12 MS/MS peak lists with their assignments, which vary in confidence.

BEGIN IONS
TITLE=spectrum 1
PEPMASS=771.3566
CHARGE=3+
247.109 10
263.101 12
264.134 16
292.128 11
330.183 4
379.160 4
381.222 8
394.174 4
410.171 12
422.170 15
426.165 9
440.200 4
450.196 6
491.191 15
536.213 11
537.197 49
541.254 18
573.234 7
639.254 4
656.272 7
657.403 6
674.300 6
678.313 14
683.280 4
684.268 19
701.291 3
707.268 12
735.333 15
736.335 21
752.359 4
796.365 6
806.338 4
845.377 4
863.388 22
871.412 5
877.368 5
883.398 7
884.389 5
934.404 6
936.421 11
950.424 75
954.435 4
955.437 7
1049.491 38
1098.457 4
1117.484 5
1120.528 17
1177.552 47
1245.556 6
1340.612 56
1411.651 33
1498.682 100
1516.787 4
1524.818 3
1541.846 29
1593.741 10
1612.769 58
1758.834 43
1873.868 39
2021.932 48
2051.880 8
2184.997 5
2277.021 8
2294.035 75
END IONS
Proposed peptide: QYFDFLSAYGAVSQGHC[Carbamidomethyl]HPK (firm)
Molecular formula: C105H146N28O30S; Cleavages seen: 16 of 19
Peak annotations:
381.222	y3
541.254	y4
678.313	y5
735.333	y6
863.388	y7
950.424	y8
1049.491	y9
1120.528	y10
1177.552	y11
1340.612	y12
1411.651	y13
1498.682	y14
1758.834	y16
1873.868	y17
292.128	b2
701.291	b5
1593.741	y15-18
871.412	y16-17^2
422.170	b3-17
536.213	b4-18
537.197	b4-17
683.280	b5-18
684.268	b5-17
796.365	b6-18
883.398	b7-18
954.435	b8-18
1245.556	b11-18
2051.880	b18-17
264.134	a2
263.101	internal-FD
379.160	internal-SAYG
410.171	internal-FDF
426.165	internal-YFD
573.234	internal-YFDF

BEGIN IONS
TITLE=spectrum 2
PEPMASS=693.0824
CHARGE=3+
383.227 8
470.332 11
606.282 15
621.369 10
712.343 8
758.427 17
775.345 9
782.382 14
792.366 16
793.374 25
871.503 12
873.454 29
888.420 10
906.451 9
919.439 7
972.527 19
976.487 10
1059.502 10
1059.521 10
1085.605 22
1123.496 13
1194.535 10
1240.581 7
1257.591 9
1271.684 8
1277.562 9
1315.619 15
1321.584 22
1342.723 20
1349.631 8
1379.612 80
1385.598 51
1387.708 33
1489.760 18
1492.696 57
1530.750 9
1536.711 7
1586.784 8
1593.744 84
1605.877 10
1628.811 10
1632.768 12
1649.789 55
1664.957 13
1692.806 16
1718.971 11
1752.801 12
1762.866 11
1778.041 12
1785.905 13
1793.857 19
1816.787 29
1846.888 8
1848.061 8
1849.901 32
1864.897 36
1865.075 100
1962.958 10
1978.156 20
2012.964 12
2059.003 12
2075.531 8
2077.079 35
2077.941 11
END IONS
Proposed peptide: VLSIARPGLWLYTHPLIK (good)
Molecular formula: C101H161N25O22; Cleavages seen: 6 of 17
Peak annotations:
470.332	y4
871.503	y7
1664.957	y14
1778.041	y15
1865.075	y16
1978.156	y17
1848.061	y16-17

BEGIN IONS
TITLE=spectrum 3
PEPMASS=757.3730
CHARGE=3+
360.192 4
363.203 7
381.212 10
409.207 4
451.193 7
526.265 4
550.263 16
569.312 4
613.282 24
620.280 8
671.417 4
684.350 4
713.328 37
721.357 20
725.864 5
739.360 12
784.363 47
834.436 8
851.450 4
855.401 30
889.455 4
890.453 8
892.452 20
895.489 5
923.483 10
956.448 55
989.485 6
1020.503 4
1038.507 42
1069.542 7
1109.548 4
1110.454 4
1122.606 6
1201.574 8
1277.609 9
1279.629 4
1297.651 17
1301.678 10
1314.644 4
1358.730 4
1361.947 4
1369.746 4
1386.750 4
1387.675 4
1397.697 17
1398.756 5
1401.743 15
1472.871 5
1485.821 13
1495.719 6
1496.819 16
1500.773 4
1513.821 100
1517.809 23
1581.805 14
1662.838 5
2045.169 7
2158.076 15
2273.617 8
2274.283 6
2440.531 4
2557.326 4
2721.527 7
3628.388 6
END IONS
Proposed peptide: QPTVPESLADYITAAYVEM[Oxidation]R (firm)
Molecular formula: C100H156N24O34S; Cleavages seen: 10 of 19
Peak annotations:
451.193	y3
550.263	y4
713.328	y5
784.363	y6
855.401	y7
956.448	y8
1069.542	y9
739.360	b7
923.483	b9
1038.507	b10
1201.574	b11
1314.644	b12
892.452	y8-64
526.265	y9-18^2
409.207	b4-17
721.357	b7-18
834.436	b8-18
1020.503	b10-18
1397.697	b13-18
895.489	a9
613.282	internal-PESLAD

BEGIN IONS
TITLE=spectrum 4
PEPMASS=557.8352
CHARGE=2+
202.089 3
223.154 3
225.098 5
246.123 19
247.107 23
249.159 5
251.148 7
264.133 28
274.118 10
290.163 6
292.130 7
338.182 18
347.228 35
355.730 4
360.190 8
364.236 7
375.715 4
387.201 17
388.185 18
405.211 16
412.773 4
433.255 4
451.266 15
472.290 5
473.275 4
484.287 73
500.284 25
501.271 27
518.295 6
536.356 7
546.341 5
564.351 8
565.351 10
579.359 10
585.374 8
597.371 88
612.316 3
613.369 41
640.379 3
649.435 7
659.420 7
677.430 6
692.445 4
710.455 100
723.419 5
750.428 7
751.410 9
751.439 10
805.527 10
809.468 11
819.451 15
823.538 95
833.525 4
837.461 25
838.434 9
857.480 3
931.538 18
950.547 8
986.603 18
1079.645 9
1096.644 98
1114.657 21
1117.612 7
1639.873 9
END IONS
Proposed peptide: QYLLLHSLK (firm)
Molecular formula: C53H87N13O13; Cleavages seen: 6 of 8
Peak annotations:
347.228	y3
484.287	y4
597.371	y5
710.455	y6
355.730	y6^2
823.538	y7
986.603	y8
292.130	b2
405.211	b3
518.295	b4
579.359	y5-18
692.445	y6-18
805.527	y7-18
274.118	b2-18
387.201	b3-18
388.185	b3-17
500.284	b4-18
501.271	b4-17
613.369	b5-18
750.428	b6-18
751.410	b6-17
375.715	b6-18^2
837.461	b7-18
838.434	b7-17
950.547	b8-18
264.133	a2
1114.657	prec
223.154	internal-LH-28
225.098	internal-HS
251.148	internal-LH
338.182	internal-LHS
364.236	internal-LLH
451.266	internal-LLHS

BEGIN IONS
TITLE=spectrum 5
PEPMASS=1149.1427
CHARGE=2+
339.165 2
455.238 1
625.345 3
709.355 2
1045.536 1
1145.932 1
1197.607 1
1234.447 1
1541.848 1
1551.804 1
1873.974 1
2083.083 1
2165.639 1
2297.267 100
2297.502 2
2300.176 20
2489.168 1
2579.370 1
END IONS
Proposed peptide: AVHFGLPYLASLGIQSLVQQR (tentative)
Peak annotations:
455.238	b4
625.345	b6
2297.267	prec

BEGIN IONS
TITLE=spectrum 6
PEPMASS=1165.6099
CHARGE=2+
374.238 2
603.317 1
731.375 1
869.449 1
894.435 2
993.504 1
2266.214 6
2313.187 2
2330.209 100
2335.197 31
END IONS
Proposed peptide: TM[Oxidation]LQIQYVLQNLTQEHVQK (good)
Molecular formula: C102H168N28O32S; Cleavages seen: 6 of 18
Peak annotations:
374.238	y3
869.449	y7
603.317	b5
731.375	b6
894.435	b7
993.504	b8
2330.209	prec

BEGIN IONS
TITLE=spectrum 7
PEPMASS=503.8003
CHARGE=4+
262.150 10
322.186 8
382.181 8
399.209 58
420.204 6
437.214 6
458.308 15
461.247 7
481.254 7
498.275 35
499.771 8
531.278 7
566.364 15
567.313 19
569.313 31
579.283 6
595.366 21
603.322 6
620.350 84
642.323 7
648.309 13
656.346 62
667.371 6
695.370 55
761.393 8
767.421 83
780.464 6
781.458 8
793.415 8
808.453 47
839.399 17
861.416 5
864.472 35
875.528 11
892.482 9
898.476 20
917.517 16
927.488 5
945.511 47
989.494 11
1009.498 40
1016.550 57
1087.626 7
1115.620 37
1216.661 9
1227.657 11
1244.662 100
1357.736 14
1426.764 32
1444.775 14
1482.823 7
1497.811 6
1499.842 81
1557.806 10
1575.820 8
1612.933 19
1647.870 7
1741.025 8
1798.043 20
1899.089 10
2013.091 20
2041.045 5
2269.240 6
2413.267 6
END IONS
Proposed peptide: LTGKLPFREVYLHAIVR (good)
Molecular formula: C95H154N26O22; Cleavages seen: 7 of 16
Peak annotations:
458.308	y4
595.366	y5
1499.842	y12
1612.933	y13
1741.025	y14
1798.043	y15
1899.089	y16
1482.823	y12-17

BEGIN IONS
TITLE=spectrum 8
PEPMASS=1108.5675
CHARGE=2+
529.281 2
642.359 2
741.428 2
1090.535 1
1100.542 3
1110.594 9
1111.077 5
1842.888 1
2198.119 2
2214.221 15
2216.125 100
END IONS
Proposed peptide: SALWALVTFHGGSC[Carbamidomethyl]QLNLNK (good)
Molecular formula: C99H154N28O28S; Cleavages seen: 5 of 19
Peak annotations:
1090.535	y10
529.281	b5
642.359	b6
741.428	b7
1842.888	b17
2216.125	prec

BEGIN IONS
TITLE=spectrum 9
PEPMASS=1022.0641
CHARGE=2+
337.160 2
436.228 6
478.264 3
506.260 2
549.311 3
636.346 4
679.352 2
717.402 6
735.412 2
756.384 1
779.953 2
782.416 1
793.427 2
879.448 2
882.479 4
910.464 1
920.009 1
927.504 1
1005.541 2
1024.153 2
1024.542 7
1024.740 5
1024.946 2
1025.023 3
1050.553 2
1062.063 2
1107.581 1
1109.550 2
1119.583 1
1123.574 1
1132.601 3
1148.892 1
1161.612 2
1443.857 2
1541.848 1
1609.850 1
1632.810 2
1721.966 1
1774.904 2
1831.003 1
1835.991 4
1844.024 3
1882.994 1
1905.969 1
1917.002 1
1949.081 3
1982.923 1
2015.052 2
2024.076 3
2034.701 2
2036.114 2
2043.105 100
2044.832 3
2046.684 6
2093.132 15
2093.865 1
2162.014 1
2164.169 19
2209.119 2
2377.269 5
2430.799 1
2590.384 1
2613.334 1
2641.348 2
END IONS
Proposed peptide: AQHVLSVFPLAVC[Carbamidomethyl]IFSVR (good)
Molecular formula: C95H151N25O23S; Cleavages seen: 7 of 17
Peak annotations:
1844.024	y16
337.160	b3
436.228	b4
549.311	b5
636.346	b6
735.412	b7
882.479	b8
717.402	b7-18
2043.105	prec

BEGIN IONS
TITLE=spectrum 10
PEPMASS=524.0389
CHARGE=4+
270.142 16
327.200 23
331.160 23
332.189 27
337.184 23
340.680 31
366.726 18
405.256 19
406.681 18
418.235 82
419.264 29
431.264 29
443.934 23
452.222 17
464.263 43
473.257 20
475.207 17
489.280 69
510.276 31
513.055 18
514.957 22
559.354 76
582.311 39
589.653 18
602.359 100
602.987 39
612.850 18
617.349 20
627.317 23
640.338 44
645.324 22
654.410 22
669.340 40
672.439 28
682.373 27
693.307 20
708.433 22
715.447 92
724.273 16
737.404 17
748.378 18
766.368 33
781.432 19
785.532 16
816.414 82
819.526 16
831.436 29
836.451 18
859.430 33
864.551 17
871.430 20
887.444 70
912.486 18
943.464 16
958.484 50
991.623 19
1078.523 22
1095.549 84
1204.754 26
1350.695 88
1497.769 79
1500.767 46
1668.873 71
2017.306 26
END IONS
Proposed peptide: GLVGVGLFALAHAAFSAAQHR (firm)
Molecular formula: C96H149N29O24; Cleavages seen: 11 of 20
Peak annotations:
582.311	y5
669.340	y6
816.414	y7
887.444	y8
958.484	y9
1095.549	y10
640.338	y12^2
1350.695	y13
1497.769	y14
589.653	y17^3
912.486	y18^2
327.200	b4
1078.523	y10-17

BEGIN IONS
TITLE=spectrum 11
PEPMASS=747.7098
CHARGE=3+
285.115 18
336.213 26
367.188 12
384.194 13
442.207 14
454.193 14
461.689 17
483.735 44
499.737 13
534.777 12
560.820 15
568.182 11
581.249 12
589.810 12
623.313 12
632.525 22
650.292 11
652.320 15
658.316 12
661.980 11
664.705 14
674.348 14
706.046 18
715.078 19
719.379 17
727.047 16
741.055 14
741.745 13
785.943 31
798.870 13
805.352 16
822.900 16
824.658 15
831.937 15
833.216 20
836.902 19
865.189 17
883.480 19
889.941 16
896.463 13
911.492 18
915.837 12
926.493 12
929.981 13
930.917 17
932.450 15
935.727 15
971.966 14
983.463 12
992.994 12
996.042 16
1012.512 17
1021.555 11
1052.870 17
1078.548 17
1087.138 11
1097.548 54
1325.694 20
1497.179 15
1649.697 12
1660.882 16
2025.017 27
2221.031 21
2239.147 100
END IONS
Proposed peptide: HYHLTPFSIINIM[Oxidation]YSFNK (tentative)
Peak annotations:
658.316	y5
805.352	y6
652.320	b5
983.463	b8
1078.548	b9-18

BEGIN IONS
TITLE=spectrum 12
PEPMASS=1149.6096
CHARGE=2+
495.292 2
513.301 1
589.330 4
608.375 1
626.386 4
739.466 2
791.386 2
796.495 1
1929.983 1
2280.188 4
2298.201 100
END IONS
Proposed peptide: GTIVAALLGWTSHSISDGNGLTK (good)
Molecular formula: C101H164N28O33; Cleavages seen: 6 of 22
Peak annotations:
589.330	y6
791.386	y8
513.301	b6
626.386	b7
739.466	b8
796.495	b9
495.292	b6-18
608.375	b7-18
2298.201	prec

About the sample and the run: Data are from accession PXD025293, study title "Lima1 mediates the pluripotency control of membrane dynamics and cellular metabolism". Source species: Mus musculus. The study examines the role of Lima1 in mouse embryos and pluripotent stem cells, including its control by the naive pluripotency circuit and its function in membrane blebbing and mitochondrial energetics. This proteomics dataset identifies potential Lima1 interactors by proximity-dependent biotinylation followed by enrichment of biotinylated peptides. The protein sample was treated with trypsin for digestion. Spectra were acquired on timsTOF Pro. Peaks come from MaxQuant's processed lists, in which most multiply charged fragments are given as 1+.